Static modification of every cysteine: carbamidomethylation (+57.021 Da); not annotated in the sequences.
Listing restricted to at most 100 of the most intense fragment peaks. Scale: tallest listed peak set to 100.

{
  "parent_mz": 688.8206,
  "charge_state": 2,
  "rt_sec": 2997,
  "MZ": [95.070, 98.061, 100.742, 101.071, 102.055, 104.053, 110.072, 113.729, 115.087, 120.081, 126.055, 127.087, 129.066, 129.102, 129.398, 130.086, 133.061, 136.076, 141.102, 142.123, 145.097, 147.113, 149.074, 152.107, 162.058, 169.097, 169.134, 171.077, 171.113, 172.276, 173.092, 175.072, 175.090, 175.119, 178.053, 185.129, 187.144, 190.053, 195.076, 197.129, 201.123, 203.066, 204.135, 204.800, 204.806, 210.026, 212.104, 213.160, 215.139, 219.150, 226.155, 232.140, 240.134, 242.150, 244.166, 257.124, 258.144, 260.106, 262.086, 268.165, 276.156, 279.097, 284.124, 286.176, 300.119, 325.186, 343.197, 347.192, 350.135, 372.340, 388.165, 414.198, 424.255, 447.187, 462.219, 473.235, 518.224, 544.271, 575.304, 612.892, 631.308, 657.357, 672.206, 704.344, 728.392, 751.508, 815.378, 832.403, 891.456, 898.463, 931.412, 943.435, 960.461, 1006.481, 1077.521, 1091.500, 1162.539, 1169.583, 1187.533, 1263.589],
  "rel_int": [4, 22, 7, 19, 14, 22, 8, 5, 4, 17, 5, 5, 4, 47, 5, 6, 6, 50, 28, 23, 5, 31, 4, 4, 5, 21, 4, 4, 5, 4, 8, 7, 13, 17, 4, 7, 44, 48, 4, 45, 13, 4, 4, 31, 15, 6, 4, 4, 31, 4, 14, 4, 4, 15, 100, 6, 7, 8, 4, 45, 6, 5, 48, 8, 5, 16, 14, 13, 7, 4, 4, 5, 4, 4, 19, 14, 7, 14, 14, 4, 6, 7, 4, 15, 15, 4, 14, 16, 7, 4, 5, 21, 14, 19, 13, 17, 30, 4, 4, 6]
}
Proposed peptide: SDPADYALAGGDPK, probability 0.99
Mods: none
Error: +0.8 ppm
Bonds covered: 10 of 13
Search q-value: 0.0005
Measured neutral mass: 1375.627 Da
Peptide ends: one end was not made by the enzyme
Peak annotations: [(129.102, "y1-H2O"), (130.086, "y1-NH3"), (136.076, "Imm-Y"), (147.113, "y1"), (175.072, "a2"), (203.066, "b2"), (226.155, "y2-H2O"), (242.150, "int LAG"), (244.166, "y2"), (284.124, "int DPA"), (300.119, "b3"), (350.135, "int ADY"), (447.187, "int PADY"), (473.235, "y5"), (518.224, "int PADYA"), (544.271, "y6"), (631.308, "int PADYAL"), (657.357, "y7"), (728.392, "y8"), (891.456, "y9"), (1006.481, "y10"), (1077.521, "y11")]

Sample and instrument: Protein digestion was performed with trypsin. The experiment used Q Exactive as its mass spectrometer.